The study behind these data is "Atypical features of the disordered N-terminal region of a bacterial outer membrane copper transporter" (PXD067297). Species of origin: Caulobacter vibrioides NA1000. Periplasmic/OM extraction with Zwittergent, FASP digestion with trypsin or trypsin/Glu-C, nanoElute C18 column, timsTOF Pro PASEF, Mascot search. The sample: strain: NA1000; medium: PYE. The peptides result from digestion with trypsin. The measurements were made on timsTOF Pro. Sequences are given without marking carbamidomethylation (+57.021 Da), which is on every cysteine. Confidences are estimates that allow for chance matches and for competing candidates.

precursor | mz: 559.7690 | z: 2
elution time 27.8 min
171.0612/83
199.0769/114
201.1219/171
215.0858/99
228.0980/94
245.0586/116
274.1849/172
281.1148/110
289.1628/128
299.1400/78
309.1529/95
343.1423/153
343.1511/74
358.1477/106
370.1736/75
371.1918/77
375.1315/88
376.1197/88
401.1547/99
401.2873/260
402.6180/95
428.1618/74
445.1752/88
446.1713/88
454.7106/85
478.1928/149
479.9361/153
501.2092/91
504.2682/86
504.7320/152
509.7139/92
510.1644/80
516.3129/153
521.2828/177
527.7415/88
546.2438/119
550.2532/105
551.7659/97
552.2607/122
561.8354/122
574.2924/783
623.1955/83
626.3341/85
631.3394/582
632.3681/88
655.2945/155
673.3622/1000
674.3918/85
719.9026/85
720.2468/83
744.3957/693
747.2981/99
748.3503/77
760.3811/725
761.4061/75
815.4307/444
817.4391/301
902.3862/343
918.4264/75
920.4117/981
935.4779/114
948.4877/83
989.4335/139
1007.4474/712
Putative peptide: N(+0.98)GMAAVANDVR
ID confidence: 95%
Calculated mass: 1117.5186 Da
Mass error: +4.3 ppm
Matched intensity: 27%
Bonds covered: 5 of 10
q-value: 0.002
Protein: Cell elongation specific D,D-transpeptidase (CCNA_01615, A0A0H3C8J0)
Protein positions: 521-531
Protein's organism: Caulobacter vibrioides
Observed mass: 1117.523 Da
Order not shown by the fragments: N1-M3, A7-D9, V10-R11
Annotated peaks:
673.3622  y6
574.2924  y5
744.3957  y7
815.4307  y8
274.1849  y2
375.1315  b4
446.1713  b5
428.1618  b5-H2O